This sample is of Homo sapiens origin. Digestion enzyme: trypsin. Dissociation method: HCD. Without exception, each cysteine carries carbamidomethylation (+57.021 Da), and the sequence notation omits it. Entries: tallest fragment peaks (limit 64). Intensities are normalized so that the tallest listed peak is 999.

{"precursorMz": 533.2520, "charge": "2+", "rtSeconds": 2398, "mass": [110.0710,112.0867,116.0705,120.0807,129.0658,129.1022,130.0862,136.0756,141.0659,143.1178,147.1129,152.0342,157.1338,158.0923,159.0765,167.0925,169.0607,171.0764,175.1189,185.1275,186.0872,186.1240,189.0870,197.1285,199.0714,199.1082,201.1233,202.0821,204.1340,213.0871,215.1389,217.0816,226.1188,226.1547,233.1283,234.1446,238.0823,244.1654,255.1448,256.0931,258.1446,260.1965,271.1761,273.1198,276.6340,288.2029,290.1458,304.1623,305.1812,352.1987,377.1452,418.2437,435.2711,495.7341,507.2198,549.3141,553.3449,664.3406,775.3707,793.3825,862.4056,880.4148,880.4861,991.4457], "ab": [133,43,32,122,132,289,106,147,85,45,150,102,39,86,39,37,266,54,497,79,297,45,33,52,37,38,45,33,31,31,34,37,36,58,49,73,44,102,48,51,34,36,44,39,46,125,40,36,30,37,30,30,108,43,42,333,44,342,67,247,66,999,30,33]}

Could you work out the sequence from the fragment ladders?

Taking the precursor at m/z 533.2520 with its charge of 2+, we get a neutral mass of 1064.489 Da.

Here is the y series, read from the C-terminus and starting from water plus a proton (19.018):
y1 175.1189: +156.1011 = R
y2 288.2029: +113.0840 = L/I
y3 435.2711: +147.0682 = F
y4 549.3141: +114.0430 = N
y5 664.3406: +115.0265 = D
y6 793.3825: +129.0419 = E
y7 880.4148: +87.0323 = S
From the final y ion to the full peptide (MH+): 185.08 = a gap consistent with A + N, or G + Q

b-ion ladder, read starting at the N-terminus, from a single proton (1.007):
b2 186.0872: +185.0799 = a gap consistent with A + N, or G + Q
b3 273.1198: +87.0326 = S

So far the sequence reads [185.0799 Da]SEDNFLR, with masses in place of the unread parts. Read L as L or I.

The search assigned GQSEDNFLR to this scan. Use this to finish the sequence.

185.0799: GQ, 185.080 by calculation
Peptide mass: 1064.489 Da (calculated).

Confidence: very strong
Annotation: imm(R-17) 112.0867, imm(F) 120.0807, a2 158.0923, b2-17 169.0607, y1 175.1189, b2 186.0872, internal SE-28 189.0870, internal SE-18 199.0714, internal SE 217.0816, b3-17 256.0931, y2-17 271.1761, b3 273.1198, y2 288.2029, internal DNF 377.1452, y3-17 418.2437, y3 435.2711, y8-18^2+ 495.7341, y4 549.3141, y5 664.3406, y6-18 775.3707, y6 793.3825, y7-18 862.4056, y7 880.4148, y8-17 991.4457